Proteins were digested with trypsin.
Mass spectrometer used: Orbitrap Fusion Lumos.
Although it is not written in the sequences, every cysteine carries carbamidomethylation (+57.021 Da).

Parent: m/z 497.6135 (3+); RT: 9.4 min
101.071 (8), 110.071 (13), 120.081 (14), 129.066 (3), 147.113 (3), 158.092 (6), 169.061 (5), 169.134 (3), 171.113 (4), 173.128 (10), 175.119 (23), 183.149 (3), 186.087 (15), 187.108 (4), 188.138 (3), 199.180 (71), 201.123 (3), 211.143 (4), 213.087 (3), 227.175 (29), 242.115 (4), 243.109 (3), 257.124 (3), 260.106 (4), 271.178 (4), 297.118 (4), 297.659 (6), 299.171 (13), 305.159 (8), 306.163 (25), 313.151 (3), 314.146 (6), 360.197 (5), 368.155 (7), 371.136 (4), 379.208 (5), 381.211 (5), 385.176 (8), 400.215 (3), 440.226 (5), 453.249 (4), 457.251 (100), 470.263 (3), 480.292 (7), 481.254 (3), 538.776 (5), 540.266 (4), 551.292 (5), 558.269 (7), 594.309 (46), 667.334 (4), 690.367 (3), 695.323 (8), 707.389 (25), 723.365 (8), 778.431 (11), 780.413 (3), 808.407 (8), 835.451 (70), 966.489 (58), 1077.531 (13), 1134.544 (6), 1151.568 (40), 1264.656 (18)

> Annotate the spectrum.
101.07 Q immonium; 110.07 H immonium; 129.07 internal GA; 158.09 y1-NH3; 171.11 internal LG; 175.12 y1; 186.09 internal GQ; 199.18 a2; 227.18 b2; 260.11 internal QM; 297.66 y5 2+; 299.17 internal LGQ; 360.20 y3; 379.21 internal GALH; 440.23 y4-NH3; 457.25 y4; 594.31 y5; 690.37 y6-NH3; 707.39 y6; 778.43 y7; 835.45 y8; 966.49 y9; 1077.53 y10-NH3; 1134.54 y11-NH3; 1151.57 y11; 1264.66 y12

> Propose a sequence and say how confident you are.
LLLGQMGALHPANR
Match confidence: 99%

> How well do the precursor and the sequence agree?
Calculated m/z: 497.6135; error: -0.1 ppm.

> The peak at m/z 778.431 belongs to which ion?
m/z 778.431 corresponds to y7, i.e. the last 7 residues (ALHPANR), charge 1+.